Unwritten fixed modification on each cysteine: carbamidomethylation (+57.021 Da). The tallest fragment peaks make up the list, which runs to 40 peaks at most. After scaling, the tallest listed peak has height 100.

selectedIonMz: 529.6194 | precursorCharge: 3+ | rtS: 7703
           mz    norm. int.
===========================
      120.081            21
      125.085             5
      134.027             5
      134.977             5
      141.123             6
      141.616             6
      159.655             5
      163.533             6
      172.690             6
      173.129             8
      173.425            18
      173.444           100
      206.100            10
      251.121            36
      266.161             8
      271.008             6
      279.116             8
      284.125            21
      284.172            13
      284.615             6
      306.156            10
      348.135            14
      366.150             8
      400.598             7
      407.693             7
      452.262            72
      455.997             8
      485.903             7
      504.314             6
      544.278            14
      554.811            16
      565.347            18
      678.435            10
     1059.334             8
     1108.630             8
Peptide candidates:
  MFSLPGEFLIPAHK [high, 99%]
Mods: none; Theoretical neutral mass: 1585.8327 Da; Matched intensity: 54%; Protein match: Spermatogenesis-associated protein 7 homolog (Spata7, Q80VP2); Position in protein: 472-485; Protein's organism: Mus musculus
Fragment matches:
imm. F	120.081
a2+	251.121
y2-H2O+	266.161
b2+	279.116
int PGE	284.125
y2+	284.172
int PAH	306.156
b3-H2O+	348.135
b3+	366.150
y4+	452.262
int PGEFL	544.278
y10++	554.811
y5+	565.347
y6+	678.435
y10+	1108.630

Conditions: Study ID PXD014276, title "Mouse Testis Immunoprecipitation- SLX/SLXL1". The sample under study is from Mus musculus. Peptides were generated by digestion with trypsin. Precursor fragmentation: HCD.